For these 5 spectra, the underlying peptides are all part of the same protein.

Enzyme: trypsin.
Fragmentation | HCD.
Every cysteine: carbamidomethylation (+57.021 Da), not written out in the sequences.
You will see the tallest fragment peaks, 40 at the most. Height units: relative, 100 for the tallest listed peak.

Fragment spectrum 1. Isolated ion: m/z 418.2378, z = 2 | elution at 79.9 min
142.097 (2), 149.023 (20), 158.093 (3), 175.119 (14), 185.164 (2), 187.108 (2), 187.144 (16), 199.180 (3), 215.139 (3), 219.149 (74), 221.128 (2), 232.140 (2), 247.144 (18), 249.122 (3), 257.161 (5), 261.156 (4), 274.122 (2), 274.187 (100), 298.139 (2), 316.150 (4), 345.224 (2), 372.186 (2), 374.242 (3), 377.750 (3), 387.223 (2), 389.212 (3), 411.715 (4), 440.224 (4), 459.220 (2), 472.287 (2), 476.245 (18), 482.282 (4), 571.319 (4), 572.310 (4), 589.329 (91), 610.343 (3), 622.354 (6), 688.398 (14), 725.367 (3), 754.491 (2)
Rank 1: FVLSDVR
Posterior probability: 99%
Not ruled out: none close
Peak identities: [(175.119, "y1"), (274.187, "y2"), (389.212, "y3"), (476.245, "y4"), (589.329, "y5"), (688.398, "y6"), (247.144, "b2"), (158.093, "y1-NH3"), (257.161, "y2-NH3"), (372.186, "y3-NH3"), (459.220, "y4-NH3"), (571.319, "y5-H2O"), (219.149, "a2"), (298.139, "int(LSD-H2O)"), (316.150, "int(LSD)")]

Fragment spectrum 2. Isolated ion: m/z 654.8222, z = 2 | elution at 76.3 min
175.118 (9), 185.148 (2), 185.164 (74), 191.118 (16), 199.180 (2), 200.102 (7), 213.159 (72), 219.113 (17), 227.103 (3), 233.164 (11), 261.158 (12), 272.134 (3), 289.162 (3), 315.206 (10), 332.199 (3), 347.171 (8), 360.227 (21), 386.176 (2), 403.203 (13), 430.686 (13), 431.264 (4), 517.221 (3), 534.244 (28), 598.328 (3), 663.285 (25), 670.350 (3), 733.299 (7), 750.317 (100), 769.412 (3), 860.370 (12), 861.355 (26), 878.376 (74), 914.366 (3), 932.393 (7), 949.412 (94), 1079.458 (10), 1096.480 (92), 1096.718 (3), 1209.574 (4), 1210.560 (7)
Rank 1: VLFAQSEMNNR
Posterior probability: 99%
Not ruled out: none close
Peak identities: [(175.118, "y1"), (289.162, "y2"), (403.203, "y3"), (534.244, "y4"), (663.285, "y5"), (750.317, "y6"), (878.376, "y7"), (949.412, "y8"), (1096.480, "y9"), (1209.574, "y10"), (213.159, "b2"), (360.227, "b3"), (431.264, "b4"), (272.134, "y2-NH3"), (386.176, "y3-NH3"), (517.221, "y4-NH3"), (860.370, "y7-H2O"), (861.355, "y7-NH3"), (430.686, "y7-H2O++"), (932.393, "y8-NH3"), (1079.458, "y9-NH3"), (185.164, "a2"), (191.118, "int(FA-CO)"), (200.102, "int(AQ)"), (219.113, "int(FA)"), (233.164, "int(LF-CO)"), (261.158, "int(LF)"), (332.199, "int(LFA)"), (347.171, "int(FAQ)")]

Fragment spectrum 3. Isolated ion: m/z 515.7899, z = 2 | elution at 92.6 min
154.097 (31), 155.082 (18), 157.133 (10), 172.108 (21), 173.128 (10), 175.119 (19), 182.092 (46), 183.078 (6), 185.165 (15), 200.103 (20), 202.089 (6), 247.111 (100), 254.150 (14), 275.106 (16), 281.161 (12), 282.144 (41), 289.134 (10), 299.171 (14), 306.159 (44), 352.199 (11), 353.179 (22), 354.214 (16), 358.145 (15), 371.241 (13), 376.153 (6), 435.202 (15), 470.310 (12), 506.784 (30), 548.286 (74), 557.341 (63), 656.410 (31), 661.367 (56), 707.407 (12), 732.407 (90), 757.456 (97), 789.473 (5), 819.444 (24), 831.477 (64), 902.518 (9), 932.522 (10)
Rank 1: QAVAILEMR
Posterior probability: 99%
Not ruled out: none close
Peak identities: [(175.119, "y1"), (306.159, "y2"), (435.202, "y3"), (548.286, "y4"), (661.367, "y5"), (732.407, "y6"), (831.477, "y7"), (902.518, "y8"), (200.103, "b2"), (299.171, "b3"), (289.134, "y2-NH3"), (182.092, "b2-H2O"), (183.078, "b2-NH3"), (281.161, "b3-H2O"), (282.144, "b3-NH3"), (352.199, "b4-H2O"), (353.179, "b4-NH3"), (707.407, "b7-H2O"), (172.108, "a2"), (506.784, "parent-H2O++")]

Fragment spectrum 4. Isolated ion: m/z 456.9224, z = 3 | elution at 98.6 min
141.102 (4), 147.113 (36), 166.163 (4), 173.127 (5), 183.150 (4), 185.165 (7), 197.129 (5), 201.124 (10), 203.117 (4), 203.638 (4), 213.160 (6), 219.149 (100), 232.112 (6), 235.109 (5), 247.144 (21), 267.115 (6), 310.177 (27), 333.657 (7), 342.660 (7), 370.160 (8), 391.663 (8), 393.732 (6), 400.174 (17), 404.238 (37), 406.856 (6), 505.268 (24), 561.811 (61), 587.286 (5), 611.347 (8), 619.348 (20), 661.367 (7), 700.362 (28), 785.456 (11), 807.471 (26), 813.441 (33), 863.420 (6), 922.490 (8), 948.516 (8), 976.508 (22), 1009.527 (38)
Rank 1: FVLSDVREIYK
Posterior probability: 99%
Not ruled out: none close
Peak identities: [(147.113, "y1"), (310.177, "y2"), (807.471, "y6"), (404.238, "y6++"), (922.490, "y7"), (1009.527, "y8"), (505.268, "y8++"), (561.811, "y9++"), (611.347, "y10++"), (247.144, "b2"), (219.149, "a2"), (173.127, "int(LS-CO)"), (185.165, "int(VL-CO)"), (201.124, "int(LS)"), (213.160, "int(VL)")]

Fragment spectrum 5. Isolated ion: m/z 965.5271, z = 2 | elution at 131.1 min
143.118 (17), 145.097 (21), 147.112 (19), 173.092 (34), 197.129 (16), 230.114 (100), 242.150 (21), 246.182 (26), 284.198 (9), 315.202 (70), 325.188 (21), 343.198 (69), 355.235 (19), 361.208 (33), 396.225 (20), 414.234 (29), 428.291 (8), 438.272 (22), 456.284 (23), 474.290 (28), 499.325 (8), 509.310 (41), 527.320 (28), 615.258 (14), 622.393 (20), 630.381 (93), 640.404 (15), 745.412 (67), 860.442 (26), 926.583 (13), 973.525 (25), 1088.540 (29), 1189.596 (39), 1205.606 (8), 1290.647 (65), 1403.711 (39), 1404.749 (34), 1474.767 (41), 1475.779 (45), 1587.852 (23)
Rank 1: TAGIIALTTDLDDGVIDVK
Posterior probability: 99%
Not ruled out: none close
Peak identities: [(147.112, "y1"), (246.182, "y2"), (361.208, "y3"), (474.290, "y4"), (630.381, "y6"), (745.412, "y7"), (860.442, "y8"), (973.525, "y9"), (1088.540, "y10"), (1189.596, "y11"), (1290.647, "y12"), (1474.767, "y14"), (1587.852, "y15"), (173.092, "b2"), (230.114, "b3"), (343.198, "b4"), (456.284, "b5"), (527.320, "b6"), (640.404, "b7"), (325.188, "b4-H2O"), (438.272, "b5-H2O"), (509.310, "b6-H2O"), (622.393, "b7-H2O"), (145.097, "a2"), (315.202, "a4"), (499.325, "a6"), (242.150, "int(AGI)"), (284.198, "int(GII)"), (355.235, "int(AGII)"), (1475.779, "y14 isotope")]

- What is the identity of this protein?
  DNA gyrase subunit A (gyrA, A0A150WQX8, Bdellovibrio bacteriovorus).

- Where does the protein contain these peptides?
  VLFAQSEMNNR (50-60), QAVAILEMR (421-429), FVLSDVR (457-463), FVLSDVREIYK (457-467), TAGIIALTTDLDDGVIDVK (635-653).

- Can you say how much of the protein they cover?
  A total of 50 of 829 residues (6%).